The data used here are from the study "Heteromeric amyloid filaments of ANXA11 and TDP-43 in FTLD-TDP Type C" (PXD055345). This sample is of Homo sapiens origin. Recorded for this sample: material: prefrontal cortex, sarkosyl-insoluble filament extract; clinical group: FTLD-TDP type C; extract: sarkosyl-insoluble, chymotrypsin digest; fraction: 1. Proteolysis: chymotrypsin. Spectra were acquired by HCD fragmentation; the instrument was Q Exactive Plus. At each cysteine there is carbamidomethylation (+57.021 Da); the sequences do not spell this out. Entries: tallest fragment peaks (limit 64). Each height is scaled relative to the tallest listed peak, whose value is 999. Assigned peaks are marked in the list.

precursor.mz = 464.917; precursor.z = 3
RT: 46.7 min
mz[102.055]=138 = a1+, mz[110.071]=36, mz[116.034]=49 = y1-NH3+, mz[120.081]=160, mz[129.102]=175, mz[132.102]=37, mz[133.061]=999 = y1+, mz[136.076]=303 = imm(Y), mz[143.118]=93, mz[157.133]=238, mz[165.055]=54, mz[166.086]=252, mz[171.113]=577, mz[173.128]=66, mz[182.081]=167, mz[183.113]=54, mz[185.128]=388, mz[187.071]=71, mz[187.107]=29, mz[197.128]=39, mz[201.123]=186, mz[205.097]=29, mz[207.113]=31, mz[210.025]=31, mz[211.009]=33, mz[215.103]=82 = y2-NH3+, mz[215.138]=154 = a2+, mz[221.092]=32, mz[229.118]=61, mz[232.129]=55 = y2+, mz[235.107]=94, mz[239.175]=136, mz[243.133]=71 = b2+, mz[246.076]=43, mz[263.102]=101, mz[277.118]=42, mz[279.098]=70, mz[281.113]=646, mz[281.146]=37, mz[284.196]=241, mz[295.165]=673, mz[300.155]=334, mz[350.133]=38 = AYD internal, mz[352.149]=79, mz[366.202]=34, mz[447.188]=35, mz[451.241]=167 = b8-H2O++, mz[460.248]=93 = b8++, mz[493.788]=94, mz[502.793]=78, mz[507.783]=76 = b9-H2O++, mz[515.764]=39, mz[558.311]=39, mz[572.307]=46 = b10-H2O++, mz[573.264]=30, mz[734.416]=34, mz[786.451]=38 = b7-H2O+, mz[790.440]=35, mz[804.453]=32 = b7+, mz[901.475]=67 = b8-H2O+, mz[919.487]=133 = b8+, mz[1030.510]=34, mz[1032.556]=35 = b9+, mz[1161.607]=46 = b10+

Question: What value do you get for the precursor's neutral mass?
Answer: By the relation M = (m/z − 1.00728) × 3, M is 1391.729 Da.

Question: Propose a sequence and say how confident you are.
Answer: ELKKAAYDIEVN
Confidence: very strong

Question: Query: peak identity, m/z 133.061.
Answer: m/z 133.061 is assigned as y1+, that is, the last residue (N), charge 1+.